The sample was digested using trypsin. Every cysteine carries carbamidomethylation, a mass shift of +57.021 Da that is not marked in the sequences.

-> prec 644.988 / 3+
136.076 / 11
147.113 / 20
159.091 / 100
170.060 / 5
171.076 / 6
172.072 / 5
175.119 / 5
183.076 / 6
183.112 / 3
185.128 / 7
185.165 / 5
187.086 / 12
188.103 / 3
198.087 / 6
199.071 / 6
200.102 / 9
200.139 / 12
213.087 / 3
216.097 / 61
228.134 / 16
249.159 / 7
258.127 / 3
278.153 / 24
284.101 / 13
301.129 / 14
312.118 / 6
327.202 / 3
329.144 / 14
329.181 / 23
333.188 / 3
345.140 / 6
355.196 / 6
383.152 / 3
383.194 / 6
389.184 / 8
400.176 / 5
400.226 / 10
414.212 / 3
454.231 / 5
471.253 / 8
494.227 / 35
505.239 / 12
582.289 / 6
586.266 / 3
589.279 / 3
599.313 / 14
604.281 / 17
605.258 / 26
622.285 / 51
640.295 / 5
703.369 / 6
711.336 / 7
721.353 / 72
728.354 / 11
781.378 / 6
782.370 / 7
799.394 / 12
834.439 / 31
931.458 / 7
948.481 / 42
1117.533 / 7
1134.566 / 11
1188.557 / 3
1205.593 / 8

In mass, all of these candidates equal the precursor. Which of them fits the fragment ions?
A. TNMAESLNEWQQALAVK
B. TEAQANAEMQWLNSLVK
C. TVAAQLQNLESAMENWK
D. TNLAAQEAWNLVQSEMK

Answer: D

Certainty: confident, 99%
Peaks accounted for:
147.113,y1
278.153,y2
494.227,y4
622.285,y5
721.353,y6
834.439,y7
948.481,y8
1134.566,y9
1205.593,y10
216.097,b2
329.181,b3
471.253,b5
599.313,b6
728.354,b7
799.394,b8
389.184,y3-H2O
604.281,y5-H2O
605.258,y5-NH3
931.458,y8-NH3
1117.533,y9-NH3
198.087,b2-H2O
199.071,b2-NH3
383.194,b4-NH3
454.231,b5-NH3
582.289,b6-NH3
711.336,b7-NH3
781.378,b8-H2O
782.370,b8-NH3
188.103,a2
185.128,internal LA
200.102,internal AQ
200.139,internal NL-CO
228.134,internal NL
301.129,internal WN
327.202,internal NLV
329.144,internal AQE
345.140,internal QSE
414.212,internal WNL
159.091,immonium W